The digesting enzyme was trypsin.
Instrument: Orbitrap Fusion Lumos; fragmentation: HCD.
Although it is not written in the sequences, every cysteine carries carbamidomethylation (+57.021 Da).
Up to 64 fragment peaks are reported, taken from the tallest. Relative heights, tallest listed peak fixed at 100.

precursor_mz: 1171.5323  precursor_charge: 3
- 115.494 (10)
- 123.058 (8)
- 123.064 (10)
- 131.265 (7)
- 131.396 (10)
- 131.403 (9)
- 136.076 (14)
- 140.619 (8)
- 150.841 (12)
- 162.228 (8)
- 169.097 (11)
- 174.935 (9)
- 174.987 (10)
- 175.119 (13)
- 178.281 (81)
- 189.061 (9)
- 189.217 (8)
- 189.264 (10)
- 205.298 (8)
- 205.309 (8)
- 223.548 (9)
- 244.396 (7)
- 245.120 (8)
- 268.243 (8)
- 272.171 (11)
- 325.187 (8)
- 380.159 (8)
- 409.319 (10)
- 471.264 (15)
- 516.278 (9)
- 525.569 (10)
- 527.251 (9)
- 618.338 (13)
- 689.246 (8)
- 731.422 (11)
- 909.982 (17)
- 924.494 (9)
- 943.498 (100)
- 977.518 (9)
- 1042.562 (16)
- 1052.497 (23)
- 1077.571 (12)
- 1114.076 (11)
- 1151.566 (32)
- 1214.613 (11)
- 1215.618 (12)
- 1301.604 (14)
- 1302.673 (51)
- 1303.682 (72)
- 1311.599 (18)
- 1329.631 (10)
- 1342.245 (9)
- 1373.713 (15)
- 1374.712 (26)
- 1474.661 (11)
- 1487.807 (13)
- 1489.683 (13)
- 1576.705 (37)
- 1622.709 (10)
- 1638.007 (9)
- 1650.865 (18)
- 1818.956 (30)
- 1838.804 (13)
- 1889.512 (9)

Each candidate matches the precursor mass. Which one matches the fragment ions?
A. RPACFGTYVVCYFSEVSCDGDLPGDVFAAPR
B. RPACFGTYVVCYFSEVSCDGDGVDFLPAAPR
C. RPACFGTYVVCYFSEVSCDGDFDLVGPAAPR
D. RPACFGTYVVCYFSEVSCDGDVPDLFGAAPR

The answer is RPACFGTYVVCYFSEVSCDGDVPDLFGAAPR, option D. Looking at matched b and y ions, we get 11 for A, 11 for B, 11 for C and 15 for D.

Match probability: 0.99
Peak assignments: 175.119 y(1)+ +R, 272.171 y(2)+ +P, 471.264 y(5)+ +GAA, 618.338 y(6)+ +F, 731.422 y(7)+ +L, 943.498 y(9)+ +PD, 1042.562 y(10)+ +V, 1214.613 y(12)+ +GD, 1329.631 y(13)+ +D, 1489.683 y(14)+ +C, 1576.705 y(15)+ +S, 1052.497 b(9)+, 1151.566 b(10)+ +V, 1311.599 b(11)+ +C, 1474.661 b(12)+ +Y, 136.076 imm Y, 1215.618 y(12)+ M+1